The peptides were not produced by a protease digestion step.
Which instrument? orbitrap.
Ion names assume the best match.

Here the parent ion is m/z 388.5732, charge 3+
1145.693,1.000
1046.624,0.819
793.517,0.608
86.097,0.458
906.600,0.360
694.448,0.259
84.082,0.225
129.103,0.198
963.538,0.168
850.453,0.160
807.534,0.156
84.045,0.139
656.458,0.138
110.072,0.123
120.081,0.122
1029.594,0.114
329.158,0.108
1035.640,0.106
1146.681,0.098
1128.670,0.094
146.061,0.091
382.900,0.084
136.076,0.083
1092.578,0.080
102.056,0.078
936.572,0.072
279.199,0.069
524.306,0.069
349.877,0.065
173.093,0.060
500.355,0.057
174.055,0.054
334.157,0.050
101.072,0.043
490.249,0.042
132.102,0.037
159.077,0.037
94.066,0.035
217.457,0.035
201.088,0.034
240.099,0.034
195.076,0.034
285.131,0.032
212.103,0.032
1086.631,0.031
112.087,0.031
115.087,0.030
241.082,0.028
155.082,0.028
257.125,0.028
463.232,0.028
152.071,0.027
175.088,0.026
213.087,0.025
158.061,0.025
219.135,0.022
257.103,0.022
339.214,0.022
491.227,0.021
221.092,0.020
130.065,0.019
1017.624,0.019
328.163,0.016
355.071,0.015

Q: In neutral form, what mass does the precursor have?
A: 1162.698 Da, from (m/z − 1.00728) × 3.

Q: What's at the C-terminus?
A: The residue is valine (V).

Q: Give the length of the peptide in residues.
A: It contains 9 residues.

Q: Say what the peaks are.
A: y(4) (500.355), y(5) (656.458), y(6) (793.517), y(7) (906.600), y(8) (1035.640), b(8) (1046.624), y(8)-H2O (1017.624), b(2)-H2O (240.099), b(2)-NH3 (241.082), b(4)-NH3 (491.227), b(8)-NH3 (1029.594), a(1) (101.072), prec-NH3^3 (382.900), imm. E-H2O (84.045), imm. L/I (86.097), imm. E (102.056), imm. H (110.072), imm. R-NH3 (112.087)

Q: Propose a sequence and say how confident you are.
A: QELHRLLRV
Probability correct: 99%

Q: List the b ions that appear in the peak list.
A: b8.

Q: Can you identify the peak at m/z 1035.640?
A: It is y(8) at m/z 1035.640: the last 8 residues (ELHRLLRV), charge 1+.

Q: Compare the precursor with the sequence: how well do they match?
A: A theoretical m/z of 388.5718 puts the error at +3.7 ppm.